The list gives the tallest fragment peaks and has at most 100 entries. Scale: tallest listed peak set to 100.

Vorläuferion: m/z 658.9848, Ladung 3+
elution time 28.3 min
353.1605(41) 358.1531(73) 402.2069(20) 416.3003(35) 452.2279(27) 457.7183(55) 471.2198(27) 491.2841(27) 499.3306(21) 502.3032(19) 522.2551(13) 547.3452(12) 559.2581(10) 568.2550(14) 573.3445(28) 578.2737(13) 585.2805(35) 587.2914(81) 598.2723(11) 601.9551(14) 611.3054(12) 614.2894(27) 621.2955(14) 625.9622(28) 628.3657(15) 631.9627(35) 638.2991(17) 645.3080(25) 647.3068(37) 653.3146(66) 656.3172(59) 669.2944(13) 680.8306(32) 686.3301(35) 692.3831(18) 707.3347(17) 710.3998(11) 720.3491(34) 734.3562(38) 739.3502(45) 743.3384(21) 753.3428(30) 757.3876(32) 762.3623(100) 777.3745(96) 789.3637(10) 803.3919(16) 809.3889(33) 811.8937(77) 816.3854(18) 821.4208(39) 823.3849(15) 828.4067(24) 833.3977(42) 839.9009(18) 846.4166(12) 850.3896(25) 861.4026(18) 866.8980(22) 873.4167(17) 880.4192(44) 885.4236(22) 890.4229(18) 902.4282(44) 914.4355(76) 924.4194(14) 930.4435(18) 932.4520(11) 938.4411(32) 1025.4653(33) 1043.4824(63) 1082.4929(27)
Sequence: NTHVYAFVEHGNDLGSSK - 0.99
PTMs: none | Molecular formula: C86H127N25O29 | Mass error: +4.8 ppm | Share of listed intensity explained: 43% | Precursor neutral mass: 1973.933 Da | Stretches of unproven order: N1-T2, N12-D13, L14-K18
Labelled peaks: 491.2841: y(5), 720.3491: y(7), 777.3745: y(8), 914.4355: y(9), 457.7183: y(9)++, 1043.4824: y(10), 645.3080: y(12)++, 680.8306: y(13)++, 762.3623: y(14)++, 811.8937: y(15)++, 880.4192: y(16)++, 353.1605: b(3), 452.2279: b(4), 686.3301: b(6), 833.3977: b(7), 932.4520: b(8), 1025.4653: y(10)-H2O, 753.3428: y(14)-H2O++, 803.3919: y(15)-NH3++, 598.2723: b(5)-NH3, 669.2944: b(6)-NH3, 522.2551: b(9)-H2O++, 653.3146: precursor-NH3+++

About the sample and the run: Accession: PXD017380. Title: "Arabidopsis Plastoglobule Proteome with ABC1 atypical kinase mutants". Biological source: Arabidopsis thaliana. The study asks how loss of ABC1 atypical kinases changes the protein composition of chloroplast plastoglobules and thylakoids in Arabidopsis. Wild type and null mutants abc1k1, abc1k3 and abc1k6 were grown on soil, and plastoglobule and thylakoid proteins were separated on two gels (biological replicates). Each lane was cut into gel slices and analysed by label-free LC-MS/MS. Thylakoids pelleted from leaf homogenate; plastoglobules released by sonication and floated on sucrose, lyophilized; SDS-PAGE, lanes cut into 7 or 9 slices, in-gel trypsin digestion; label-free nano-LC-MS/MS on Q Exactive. Conditions of this sample: strain: Col-0; time: 2.5 weeks growth; medium: soil, 16 hour photoperiod. The peptides come from proteins digested with trypsin. The peptides were measured on Q Exactive.